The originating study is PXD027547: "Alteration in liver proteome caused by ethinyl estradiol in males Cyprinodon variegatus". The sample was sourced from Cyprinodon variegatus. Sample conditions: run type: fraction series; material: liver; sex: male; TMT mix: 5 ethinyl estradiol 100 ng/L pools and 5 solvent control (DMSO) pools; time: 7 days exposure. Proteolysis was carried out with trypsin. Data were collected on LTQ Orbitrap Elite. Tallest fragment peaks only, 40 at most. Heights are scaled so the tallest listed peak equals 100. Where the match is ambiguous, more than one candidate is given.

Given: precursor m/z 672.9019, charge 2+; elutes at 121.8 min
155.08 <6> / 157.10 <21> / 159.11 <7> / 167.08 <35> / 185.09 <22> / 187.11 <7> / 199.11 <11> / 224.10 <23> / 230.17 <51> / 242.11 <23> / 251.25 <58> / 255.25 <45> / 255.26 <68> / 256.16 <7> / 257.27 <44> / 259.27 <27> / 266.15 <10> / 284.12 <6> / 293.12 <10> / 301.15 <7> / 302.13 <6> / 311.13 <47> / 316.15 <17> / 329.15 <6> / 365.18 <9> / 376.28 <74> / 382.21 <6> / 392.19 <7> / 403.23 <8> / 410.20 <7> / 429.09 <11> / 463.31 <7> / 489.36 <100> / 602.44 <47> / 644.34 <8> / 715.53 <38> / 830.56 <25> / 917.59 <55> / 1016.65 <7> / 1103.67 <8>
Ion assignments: 376.28: y1, 489.36: y2, 602.44: y3, 715.53: y4, 830.56: y5, 917.59: y6, 1016.65: y7, 242.11: b3, 329.15: b4, 224.10: b3-H2O, 311.13: b4-H2O, 410.20: b5-H2O, 301.15: a4, 155.08: int(GP), 157.10: int(PS-CO), 159.11: int(SV-CO), 167.08: int(PS-H2O), 185.09: int(PS), 187.11: int(SV), 284.12: int(VSD-H2O), 302.13: int(VSD), 316.15: int(SDL), 230.17: tag ion
Possible sequences: {"SGPSVSDLILK[+229.1629]": "highly likely", "SPGSVSDLILK[+229.1629]": "less likely"}
Modifications: a TMT 6/10/11-plex tag on K11
Calculated monoisotopic mass: 1343.7863 Da
Error: +2.2 ppm
Matched intensity: 65%
Bond coverage: 8 of 10
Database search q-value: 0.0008
Organism: Cyprinodon variegatus
Stretches of unproven order: S1-P3